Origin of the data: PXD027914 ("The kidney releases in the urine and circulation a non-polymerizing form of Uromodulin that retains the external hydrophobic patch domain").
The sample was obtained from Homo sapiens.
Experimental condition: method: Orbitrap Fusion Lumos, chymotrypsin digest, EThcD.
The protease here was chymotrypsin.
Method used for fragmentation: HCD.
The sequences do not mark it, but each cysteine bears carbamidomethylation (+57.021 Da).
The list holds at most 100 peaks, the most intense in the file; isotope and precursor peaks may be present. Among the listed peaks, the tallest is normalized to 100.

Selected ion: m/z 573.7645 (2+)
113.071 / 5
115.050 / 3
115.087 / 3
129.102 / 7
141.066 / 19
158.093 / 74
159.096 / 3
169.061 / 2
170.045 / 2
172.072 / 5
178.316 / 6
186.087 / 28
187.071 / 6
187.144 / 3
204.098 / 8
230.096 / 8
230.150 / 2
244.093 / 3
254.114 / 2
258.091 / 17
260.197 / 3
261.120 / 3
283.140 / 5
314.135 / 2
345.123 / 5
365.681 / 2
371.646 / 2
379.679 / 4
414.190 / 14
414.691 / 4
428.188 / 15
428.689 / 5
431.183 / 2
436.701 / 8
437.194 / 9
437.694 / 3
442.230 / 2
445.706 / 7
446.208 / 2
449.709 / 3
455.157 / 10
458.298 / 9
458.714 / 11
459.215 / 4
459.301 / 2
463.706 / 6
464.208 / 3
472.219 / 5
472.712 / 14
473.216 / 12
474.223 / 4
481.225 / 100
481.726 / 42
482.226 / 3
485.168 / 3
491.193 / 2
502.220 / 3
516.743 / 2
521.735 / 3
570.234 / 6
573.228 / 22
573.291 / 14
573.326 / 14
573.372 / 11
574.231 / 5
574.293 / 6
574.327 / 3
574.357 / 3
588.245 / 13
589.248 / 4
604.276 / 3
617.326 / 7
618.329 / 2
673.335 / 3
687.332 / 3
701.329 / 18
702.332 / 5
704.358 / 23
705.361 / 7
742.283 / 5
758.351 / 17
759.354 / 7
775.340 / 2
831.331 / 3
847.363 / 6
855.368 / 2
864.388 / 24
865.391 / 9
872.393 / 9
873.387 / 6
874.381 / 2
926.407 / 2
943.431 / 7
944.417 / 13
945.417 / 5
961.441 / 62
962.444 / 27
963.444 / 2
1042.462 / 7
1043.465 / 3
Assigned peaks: 158.093 a2+; 159.096 a2+ 13C; 169.061 b2-NH3+; 172.072 int. GN; 186.087 b2+; 187.071 y2-NH3+; 204.098 y2+; 230.096 int. PC-CO; 244.093 y3-NH3+; 258.091 int. PC; 261.120 y3+; 283.140 b3+; 345.123 int. PCS; 463.706 b9-NH3++; 464.208 b9-NH3++ 13C; 472.219 b9++; 472.712 y9-NH3++; 473.216 int. PCSK; 474.223 int. PCSK 13C; 481.225 y9++; 481.726 y9++ 13C; 482.226 y9++ 13C2; 491.193 int. CSKD; 516.743 y10++; 588.245 int. PCSKD; 589.248 int. PCSKD 13C; 617.326 y6+; 618.329 y6+ 13C; 687.332 y7-NH3+; 701.329 int. PCSKDL; 702.332 int. PCSKDL 13C; 704.358 y7+; 705.361 y7+ 13C; 847.363 y8-NH3+; 864.388 y8+; 865.391 y8+ 13C; 926.407 b9-NH3+; 943.431 b9+; 944.417 y9-NH3+; 945.417 y9-NH3+ 13C; 961.441 y9+; 962.444 y9+ 13C; 963.444 y9+ 13C2
Rank 1: NAPCSKDLGNA
Probability: 99%
Formula: C45H75N15O18S; Calculated monoisotopic mass: 1145.5135 Da; Backbone bonds with an ion: 7 of 10; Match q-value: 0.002; Taxon: Homo sapiens